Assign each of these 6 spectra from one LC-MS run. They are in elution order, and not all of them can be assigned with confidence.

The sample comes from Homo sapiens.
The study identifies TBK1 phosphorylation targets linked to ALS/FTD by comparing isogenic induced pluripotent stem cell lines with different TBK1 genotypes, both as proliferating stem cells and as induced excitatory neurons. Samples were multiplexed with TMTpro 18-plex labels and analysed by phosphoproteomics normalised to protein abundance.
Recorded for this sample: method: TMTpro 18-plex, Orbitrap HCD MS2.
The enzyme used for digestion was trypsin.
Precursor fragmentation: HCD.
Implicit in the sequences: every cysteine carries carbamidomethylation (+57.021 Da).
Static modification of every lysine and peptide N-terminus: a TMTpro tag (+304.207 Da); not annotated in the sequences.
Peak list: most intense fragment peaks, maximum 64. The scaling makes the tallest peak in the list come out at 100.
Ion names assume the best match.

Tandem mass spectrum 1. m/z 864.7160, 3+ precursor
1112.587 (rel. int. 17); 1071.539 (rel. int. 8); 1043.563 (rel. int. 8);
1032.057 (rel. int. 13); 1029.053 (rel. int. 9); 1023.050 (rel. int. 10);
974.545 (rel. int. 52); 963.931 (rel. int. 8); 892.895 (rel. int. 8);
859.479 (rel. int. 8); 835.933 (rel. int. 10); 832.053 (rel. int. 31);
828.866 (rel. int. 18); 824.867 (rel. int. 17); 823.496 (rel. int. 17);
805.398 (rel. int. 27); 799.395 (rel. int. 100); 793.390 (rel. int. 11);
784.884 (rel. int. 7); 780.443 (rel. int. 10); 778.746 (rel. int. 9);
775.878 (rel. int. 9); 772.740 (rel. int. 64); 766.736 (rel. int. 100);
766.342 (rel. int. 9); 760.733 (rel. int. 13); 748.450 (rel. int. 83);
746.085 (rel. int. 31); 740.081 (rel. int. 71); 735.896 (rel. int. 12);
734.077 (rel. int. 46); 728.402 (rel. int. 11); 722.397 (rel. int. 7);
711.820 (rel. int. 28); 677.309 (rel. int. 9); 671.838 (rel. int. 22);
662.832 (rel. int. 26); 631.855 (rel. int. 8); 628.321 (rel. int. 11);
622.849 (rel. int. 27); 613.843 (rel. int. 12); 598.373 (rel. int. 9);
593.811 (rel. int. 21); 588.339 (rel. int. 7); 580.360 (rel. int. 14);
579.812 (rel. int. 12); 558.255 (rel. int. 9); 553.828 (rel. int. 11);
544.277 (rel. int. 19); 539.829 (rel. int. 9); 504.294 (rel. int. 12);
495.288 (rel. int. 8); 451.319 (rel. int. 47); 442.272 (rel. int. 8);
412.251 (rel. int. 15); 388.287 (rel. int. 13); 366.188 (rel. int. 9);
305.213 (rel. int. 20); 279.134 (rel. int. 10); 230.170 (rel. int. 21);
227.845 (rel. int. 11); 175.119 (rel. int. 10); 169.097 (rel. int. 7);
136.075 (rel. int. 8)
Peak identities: y1 +K 451.319, y2 +E 580.360, y4 +PA 748.450, y6 +PE 974.545, b1 +H 442.272, b2 +R 598.373, y5-H2O 859.479, y7-H3PO4 1043.563, b4-H3PO4 823.496, b4-H3PO4^2+ 412.251, b6-H3PO4^2+ 544.277, b7-H3PO4^2+ 593.811, b8-H3PO4^2+ 677.309, precursor-H3PO4^3+ 832.053, cleaved tag 305.213
What it could be: {"HRRS(ph)PS(ph)VS(ph)S(ph)PEPAEK": "secure, 98%"}

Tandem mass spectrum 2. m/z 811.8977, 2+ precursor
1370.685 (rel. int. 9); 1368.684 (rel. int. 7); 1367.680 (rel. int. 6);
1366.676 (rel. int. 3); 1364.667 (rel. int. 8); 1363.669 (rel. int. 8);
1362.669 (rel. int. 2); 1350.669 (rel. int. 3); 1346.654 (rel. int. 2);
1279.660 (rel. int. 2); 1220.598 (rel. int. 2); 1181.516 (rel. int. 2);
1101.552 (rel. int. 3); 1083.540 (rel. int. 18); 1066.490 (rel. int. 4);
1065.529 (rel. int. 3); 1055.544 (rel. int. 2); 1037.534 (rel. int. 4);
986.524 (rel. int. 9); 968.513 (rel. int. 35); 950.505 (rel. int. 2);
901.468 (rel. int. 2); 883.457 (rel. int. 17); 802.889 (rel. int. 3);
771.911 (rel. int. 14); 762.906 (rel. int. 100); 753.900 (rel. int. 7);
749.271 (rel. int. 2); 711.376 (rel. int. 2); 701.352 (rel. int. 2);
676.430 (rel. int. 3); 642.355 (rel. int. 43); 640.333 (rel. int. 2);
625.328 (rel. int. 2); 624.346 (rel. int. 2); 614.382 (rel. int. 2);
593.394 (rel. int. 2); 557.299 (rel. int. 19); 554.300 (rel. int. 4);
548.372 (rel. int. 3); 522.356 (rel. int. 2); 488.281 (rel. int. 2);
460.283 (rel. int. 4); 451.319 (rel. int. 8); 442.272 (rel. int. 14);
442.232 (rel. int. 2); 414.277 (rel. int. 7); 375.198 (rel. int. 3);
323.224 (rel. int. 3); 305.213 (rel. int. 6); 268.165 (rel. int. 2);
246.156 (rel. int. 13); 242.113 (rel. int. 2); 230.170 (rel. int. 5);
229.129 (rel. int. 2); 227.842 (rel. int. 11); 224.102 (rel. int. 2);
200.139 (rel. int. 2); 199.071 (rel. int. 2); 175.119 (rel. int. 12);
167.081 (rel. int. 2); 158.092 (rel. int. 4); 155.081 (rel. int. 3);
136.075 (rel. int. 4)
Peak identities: y1 +R 175.119, y2 +A 246.156, y3 +E 375.198, y4 +L 488.281, y6 +PG 642.355, y10 1066.490, y11 +N(deam) 1181.516, b1 +H 442.272, b2 +N(deam) 557.299, y1-NH3 158.092, y2-NH3 229.129, y6-H2O 624.346, y6-NH3 625.328, y7-H2O 711.376, y10-H3PO4 968.513, y11-H3PO4 1083.540, b6-H3PO4 883.457, b6-H3PO4^2+ 442.232, b8-H3PO4 1037.534, b10-H3PO4 1279.660, b10-H3PO4^2+ 640.333, a1 414.277, precursor-H3PO4^2+ 762.906, precursor-H2O^2+ 802.889, int PG 155.081, int SPG-H2O 224.102, int SPG 242.113, int PGL 268.165, cleaved tag 305.213
What it could be: {"HN(deam)GS(ph)LSPGLEAR": "favoured, 80%"}

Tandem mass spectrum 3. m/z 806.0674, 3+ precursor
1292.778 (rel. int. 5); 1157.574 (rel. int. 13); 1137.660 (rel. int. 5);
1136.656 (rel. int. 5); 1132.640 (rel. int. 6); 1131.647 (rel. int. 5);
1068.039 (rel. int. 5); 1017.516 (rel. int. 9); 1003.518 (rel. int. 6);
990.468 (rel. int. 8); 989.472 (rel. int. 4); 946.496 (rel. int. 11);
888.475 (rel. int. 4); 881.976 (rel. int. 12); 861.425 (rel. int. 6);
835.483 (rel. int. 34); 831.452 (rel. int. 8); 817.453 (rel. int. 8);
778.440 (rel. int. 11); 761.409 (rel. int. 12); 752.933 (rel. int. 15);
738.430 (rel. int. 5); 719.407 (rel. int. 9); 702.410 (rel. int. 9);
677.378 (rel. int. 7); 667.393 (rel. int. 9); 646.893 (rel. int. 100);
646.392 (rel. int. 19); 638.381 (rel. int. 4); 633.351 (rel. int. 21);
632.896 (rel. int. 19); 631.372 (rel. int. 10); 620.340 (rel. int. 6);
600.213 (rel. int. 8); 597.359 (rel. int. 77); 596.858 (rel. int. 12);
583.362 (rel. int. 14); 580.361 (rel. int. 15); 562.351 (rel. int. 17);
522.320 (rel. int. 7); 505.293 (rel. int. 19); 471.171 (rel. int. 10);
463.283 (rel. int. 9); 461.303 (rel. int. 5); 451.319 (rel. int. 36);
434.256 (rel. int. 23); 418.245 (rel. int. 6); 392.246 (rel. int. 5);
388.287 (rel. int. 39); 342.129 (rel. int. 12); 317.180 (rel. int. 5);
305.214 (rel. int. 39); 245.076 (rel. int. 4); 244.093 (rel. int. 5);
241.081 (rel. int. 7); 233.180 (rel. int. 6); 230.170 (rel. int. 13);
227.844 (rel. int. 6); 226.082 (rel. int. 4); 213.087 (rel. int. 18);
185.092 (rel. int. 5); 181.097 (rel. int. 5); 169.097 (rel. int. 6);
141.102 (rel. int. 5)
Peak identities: y1 +K 451.319, y2 +E 580.361, y3 +S 667.393, y4 +A 738.430, y5 +P 835.483, y5^2+ 418.245, b1 +S 392.246, b2 +A 463.283, b4 +PA 631.372, b5 +A 702.410, b6 +E 831.452, b7 +G 888.475, b8 +E 1017.516, y2-H2O 562.351, b10-H3PO4 1157.574, int GEG-H2O 226.082, int GEG 244.093, cleaved tag 305.214
What it could be: {"SAPAAEGEGT(ph)PTQPASEK": "probable, 90%", "SAPAAEGEGTPT(ph)QPASEK": "outside chance, 10%"}
Too few site-determining ions to place the modification firmly.

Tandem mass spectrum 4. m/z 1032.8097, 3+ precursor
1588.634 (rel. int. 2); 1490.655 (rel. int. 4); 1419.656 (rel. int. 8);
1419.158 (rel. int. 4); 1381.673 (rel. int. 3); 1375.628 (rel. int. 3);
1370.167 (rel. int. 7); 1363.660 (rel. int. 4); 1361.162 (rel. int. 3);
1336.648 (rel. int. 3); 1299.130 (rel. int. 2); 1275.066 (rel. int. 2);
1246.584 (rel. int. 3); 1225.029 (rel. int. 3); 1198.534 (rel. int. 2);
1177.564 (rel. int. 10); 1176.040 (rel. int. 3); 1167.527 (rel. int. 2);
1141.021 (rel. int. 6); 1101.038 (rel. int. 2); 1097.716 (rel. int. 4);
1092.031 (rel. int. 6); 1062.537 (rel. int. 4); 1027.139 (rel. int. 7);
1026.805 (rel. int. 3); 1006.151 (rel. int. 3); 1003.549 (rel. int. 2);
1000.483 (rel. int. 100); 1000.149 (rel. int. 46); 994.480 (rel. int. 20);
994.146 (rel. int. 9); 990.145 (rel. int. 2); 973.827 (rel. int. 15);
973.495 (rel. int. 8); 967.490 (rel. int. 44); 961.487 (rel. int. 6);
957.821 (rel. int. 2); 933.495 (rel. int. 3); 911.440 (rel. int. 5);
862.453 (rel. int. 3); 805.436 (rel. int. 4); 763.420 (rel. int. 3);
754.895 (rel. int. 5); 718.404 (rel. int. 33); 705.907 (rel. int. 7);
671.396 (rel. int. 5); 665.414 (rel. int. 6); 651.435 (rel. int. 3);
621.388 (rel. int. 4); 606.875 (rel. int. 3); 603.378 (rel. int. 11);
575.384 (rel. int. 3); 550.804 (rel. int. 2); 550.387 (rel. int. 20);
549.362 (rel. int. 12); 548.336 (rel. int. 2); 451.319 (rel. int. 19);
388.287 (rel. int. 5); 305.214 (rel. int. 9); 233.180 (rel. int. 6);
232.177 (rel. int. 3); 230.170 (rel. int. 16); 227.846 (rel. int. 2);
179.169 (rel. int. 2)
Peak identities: y1 +K 451.319, y2 +V 550.387, y3 +T 651.435, b6 1003.549, b7^2+ +P 550.804, b9-NH3 1363.660, b19-H3PO4^2+ 1225.029, precursor-H3PO4^3+ 1000.149, precursor-H2O^3+ 1026.805, precursor-NH3^3+ 1027.139, cleaved tag 305.214, precursor-H3PO4^3+ 13C 1000.483
What it could be: {"RPTETNPVT(ph)SN(deam)SDEECNETVK": "outside chance, 25%", "RPTETNPVT(ph)SNSDEECN(deam)ETVK": "outside chance, 20%", "RPTETNPVTSNS(ph)DEECNETVK selected as M+1": "outside chance, 10%"}

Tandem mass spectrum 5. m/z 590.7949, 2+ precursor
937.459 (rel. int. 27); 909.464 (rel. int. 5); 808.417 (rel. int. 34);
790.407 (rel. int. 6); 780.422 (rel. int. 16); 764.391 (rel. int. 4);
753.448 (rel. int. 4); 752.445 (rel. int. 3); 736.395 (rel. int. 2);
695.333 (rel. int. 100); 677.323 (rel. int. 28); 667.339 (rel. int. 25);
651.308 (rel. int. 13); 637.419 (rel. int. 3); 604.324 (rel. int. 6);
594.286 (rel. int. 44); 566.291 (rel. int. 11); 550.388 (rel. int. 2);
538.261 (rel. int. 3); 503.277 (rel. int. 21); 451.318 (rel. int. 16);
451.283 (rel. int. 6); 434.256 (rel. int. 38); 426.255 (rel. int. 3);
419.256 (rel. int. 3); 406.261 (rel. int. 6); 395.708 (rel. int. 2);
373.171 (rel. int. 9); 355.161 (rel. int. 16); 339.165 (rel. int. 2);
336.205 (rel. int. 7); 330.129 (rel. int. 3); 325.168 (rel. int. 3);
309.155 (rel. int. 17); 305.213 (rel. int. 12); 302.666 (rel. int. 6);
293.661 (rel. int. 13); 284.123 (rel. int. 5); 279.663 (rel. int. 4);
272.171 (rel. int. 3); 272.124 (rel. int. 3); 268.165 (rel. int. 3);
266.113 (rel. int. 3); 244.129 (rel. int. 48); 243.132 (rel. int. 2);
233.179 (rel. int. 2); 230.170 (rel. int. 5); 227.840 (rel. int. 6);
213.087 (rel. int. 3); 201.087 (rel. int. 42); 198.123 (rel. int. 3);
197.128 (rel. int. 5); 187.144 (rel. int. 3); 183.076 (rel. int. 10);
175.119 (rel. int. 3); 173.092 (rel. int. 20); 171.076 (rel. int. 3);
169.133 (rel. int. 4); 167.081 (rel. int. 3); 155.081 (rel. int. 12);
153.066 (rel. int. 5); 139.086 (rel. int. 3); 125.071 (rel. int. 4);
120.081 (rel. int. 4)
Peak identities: y2 +T(-h2o)A 173.092, y3 +A 244.129, y4 +E 373.171, b1 +E 434.256, b2 +C 594.286, b3 +T 695.333, b4 +I 808.417, b5 +E 937.459, y2-H2O 155.081, y4-H2O 355.161, b3-H2O 677.323, b4-H2O 790.407, a1 406.261, a2 566.291, a3 667.339, a4 780.422, a5 909.464, int EA-H2O 183.076, int EA 201.087, int IE 243.132, int EAT(-h2o)-H2O 266.113, int EAT(-h2o) 284.123, cleaved tag 305.213
What it could be: {"ECTIEAT(-h2o)A": "probable, 90%"}

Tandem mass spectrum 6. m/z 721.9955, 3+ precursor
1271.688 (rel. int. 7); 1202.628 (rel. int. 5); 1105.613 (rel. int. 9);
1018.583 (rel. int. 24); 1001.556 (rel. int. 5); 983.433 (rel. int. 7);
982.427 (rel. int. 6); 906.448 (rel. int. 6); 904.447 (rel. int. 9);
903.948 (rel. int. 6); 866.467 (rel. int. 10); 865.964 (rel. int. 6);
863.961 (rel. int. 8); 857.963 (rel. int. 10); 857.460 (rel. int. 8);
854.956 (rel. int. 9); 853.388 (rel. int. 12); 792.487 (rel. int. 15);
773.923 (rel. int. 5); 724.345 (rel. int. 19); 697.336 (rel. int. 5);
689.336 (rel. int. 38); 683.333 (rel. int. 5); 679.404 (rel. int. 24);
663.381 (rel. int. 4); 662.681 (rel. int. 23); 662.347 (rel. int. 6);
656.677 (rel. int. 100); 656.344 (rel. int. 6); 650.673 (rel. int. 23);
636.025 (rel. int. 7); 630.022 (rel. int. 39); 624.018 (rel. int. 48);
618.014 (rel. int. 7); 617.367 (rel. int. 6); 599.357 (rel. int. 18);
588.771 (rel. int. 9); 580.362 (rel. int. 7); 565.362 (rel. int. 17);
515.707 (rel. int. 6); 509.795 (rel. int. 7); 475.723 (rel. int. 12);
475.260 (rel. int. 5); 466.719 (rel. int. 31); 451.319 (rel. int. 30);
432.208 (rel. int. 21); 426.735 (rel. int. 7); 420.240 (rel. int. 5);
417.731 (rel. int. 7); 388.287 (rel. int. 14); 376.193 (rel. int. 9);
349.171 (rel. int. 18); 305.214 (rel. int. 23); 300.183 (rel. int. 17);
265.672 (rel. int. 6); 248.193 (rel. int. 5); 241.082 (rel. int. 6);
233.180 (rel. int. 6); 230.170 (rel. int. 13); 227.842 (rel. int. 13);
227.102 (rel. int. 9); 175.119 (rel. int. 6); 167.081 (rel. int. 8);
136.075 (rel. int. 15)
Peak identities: y1 +K 451.319, y2 +N 565.362, y3 +N 679.404, y4 +L 792.487, y6 +PE 1018.583, y6^2+ 509.795, y7 +S 1105.613, y6-NH3 1001.556, y9-H3PO4 1271.688, b2-H3PO4^2+ 265.672, b3-H3PO4 697.336, b3-H3PO4^2+ 349.171, precursor-H3PO4^3+ 689.336, cleaved tag 305.214
What it could be: {"S(ph)RS(ph)PS(ph)SPELNNK": "uncertain, 55%", "S(ph)RS(ph)PSS(ph)PELNNK": "uncertain, 45%"}
Too few site-determining ions to place the modification firmly.